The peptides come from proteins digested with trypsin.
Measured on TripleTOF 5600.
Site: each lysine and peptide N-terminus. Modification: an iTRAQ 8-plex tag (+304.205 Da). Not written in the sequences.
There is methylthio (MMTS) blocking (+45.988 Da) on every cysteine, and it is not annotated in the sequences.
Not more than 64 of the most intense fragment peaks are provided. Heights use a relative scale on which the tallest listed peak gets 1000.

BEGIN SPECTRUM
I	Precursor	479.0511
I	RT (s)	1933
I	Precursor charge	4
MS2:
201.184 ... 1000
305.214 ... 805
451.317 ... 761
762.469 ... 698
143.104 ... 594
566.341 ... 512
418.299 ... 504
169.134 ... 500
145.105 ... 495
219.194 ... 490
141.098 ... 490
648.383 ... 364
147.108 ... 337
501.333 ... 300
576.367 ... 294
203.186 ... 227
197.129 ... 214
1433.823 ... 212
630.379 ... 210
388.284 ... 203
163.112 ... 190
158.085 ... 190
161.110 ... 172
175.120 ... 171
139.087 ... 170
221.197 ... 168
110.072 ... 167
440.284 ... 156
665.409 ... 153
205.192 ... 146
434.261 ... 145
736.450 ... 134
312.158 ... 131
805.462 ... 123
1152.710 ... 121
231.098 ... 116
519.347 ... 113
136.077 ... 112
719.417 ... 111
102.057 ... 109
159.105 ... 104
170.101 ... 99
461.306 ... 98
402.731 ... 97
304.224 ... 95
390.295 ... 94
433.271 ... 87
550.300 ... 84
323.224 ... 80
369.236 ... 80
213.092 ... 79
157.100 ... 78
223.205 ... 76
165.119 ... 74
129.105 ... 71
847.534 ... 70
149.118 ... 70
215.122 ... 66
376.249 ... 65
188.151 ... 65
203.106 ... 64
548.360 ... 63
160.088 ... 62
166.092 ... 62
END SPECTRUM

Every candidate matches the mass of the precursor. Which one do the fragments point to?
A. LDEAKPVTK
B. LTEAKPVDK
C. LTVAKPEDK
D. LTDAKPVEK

(B)
b and y ions matched in the spectrum: 2 for A, 9 for B, 5 for C and 3 for D.

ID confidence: 99%
Peak annotations:
305.214	intact tag
312.158	int. PVD
390.295	a1
418.299	b1
451.317	y1
501.333	b2-18
519.347	b2
566.341	y2
576.367	b5^2
630.379	b3-18
648.383	b3
665.409	y3
719.417	b4
762.469	y4